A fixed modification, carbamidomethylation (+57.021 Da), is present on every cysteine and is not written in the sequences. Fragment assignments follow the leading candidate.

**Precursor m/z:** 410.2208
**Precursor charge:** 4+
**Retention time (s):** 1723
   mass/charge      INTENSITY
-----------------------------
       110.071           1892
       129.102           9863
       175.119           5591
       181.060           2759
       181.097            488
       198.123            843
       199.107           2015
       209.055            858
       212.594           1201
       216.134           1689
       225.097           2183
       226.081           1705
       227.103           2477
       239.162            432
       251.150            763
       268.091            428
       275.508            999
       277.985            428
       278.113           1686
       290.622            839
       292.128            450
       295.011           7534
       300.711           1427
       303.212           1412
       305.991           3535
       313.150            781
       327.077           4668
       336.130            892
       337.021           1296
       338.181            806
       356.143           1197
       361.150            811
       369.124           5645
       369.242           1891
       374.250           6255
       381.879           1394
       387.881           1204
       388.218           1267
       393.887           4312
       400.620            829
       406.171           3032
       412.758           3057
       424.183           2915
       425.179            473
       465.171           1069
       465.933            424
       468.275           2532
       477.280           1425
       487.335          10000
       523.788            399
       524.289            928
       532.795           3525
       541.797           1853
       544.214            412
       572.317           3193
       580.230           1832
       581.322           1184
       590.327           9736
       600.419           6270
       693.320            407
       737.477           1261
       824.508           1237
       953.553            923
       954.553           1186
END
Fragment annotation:
- y4, 487.335
- y10²⁺, 590.327
- y5, 600.419
- y3, 374.250
- y1, 175.119
- y10³⁺, 393.887
- y9-H2O²⁺, 532.795
- y7²⁺, 412.758
- y8-H2O²⁺, 468.275
- int(PE), 227.103
- int(SH), 225.097
- int(PE-CO), 199.107
- Imm-H, 110.071
- y6²⁺, 369.242
- y9²⁺, 541.797
- b2-H2O, 226.081
- int(SK), 216.134
- y5²⁺, 300.711
- y8²⁺, 477.280
- y2, 303.212
- y6, 737.477
- y7, 824.508
- int(PEE), 356.143
- y10-H2O²⁺, 581.322
- y7³⁺, 275.508
- y8, 953.553
- int(SK-H2O), 198.123
- int(SHL), 338.181
- int(HL), 251.150
- int(PEESHL), 693.320
Possible identities:
#1 ENSKPEESHLLAKR (confidence 99%)
PTMs: none; Molecular formula: C69H116N22O24; Bond coverage: 10 of 13; Taxon: Homo sapiens; Residues whose order the peaks leave open: E1-K4

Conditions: Sample source (organism): Homo sapiens. The proteins underwent trypsin digestion. Peptides were fragmented with HCD.